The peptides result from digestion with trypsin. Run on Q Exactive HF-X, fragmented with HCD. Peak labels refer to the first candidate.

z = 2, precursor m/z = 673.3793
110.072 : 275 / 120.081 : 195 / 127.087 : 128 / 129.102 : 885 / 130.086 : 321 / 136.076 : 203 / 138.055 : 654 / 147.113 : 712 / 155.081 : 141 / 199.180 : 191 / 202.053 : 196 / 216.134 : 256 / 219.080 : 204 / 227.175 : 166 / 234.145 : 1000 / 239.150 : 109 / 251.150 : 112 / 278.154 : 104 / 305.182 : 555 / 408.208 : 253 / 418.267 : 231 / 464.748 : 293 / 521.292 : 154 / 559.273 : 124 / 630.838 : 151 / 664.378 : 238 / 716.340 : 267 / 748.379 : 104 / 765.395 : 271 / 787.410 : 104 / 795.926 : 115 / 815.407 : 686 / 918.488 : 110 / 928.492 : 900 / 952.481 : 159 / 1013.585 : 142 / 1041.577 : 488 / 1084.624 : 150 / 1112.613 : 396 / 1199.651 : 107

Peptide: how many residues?
It has 12 residues.

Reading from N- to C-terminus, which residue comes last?
It is lysine (K).

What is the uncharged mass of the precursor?
In daltons, 1344.744, from (m/z − 1.00728) × 2.

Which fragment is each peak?
147.11 (y1 +K); 234.15 (y2 +S); 305.18 (y3 +A); 418.27 (y4 +L); 716.34 (b6); 815.41 (b7 +V); 408.21 (b7^2+); 928.49 (b8 +L); 464.75 (b8^2+); 1041.58 (b9 +L); 521.29 (b9^2+); 1112.61 (b10 +A); 1199.65 (b11 +S); 129.10 (y1-H2O); 130.09 (y1-NH3); 216.13 (y2-H2O); 239.15 (b2-NH3); 787.41 (a7); 1013.59 (a9); 1084.62 (a10); 664.38 (parent-H2O^2+); 199.18 (internal-LL-CO); 227.18 (internal-LL)

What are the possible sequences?
1) VRAEMEVLLASK, probability 99%

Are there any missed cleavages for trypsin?
1: after R2.

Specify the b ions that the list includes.
b6, b7, b8, b9, b10 and b11.

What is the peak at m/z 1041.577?
The ion b9 accounts for m/z 1041.577: the first 9 residues (VRAEMEVLL), charge 1+.